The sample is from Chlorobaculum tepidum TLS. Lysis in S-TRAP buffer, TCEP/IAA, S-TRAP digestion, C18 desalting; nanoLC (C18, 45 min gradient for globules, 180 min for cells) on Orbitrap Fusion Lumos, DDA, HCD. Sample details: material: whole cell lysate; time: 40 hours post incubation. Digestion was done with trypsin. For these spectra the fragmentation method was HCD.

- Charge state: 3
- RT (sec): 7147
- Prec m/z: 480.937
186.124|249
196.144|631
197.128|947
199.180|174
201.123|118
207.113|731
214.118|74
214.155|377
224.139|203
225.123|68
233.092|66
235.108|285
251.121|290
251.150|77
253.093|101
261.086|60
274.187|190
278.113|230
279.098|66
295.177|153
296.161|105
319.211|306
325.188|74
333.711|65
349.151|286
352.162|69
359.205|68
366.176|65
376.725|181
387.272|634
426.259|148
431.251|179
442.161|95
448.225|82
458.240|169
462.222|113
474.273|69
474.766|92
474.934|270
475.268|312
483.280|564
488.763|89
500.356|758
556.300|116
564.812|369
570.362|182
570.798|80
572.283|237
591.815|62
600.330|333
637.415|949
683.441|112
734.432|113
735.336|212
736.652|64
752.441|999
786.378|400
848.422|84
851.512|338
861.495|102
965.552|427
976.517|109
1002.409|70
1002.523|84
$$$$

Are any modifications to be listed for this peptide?
No, nothing to report.

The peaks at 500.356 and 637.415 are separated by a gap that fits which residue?
The gap equals 137.059 and corresponds to histidine (H), which has a residue mass of 137.059.

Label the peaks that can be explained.
- y2+ +VR, 274.187
- y3+ +L, 387.272
- y4+ +L, 500.356
- y5+ +H, 637.415
- y5++, 319.211
- y6+ +D, 752.441
- y6++, 376.725
- y7+ +V, 851.512
- y7++, 426.259
- y8+ +N, 965.552
- y8++, 483.280
- y9++ +Y, 564.812
- y10++ +A, 600.330
- y6-H2O+, 734.432
- y8-H2O++, 474.273
- y8-NH3++, 474.766
- y9-NH3++, 556.300
- y10-NH3++, 591.815
- b2-H2O+, 224.139
- b2-NH3+, 225.123
- b3-H2O+, 295.177
- b3-NH3+, 296.161
- b4-H2O+, 458.240
- b5-H2O+, 572.283
- b7-H2O+, 786.378
- b8-H2O++, 462.222
- a2+, 214.155
- precursor-H2O+++, 474.934
- internal-NV-CO, 186.124
- internal-AY-CO, 207.113
- internal-NV, 214.118
- internal-AY, 235.108
- internal-HL, 251.150
- internal-DH, 253.093
- internal-YN, 278.113
- internal-AYN, 349.151
- internal-VDH, 352.162
- internal-DHL, 366.176
- precursor-H2O+++ isotope, 475.268

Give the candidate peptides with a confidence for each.
QIAYNVDHLLVR (prob. 0.99)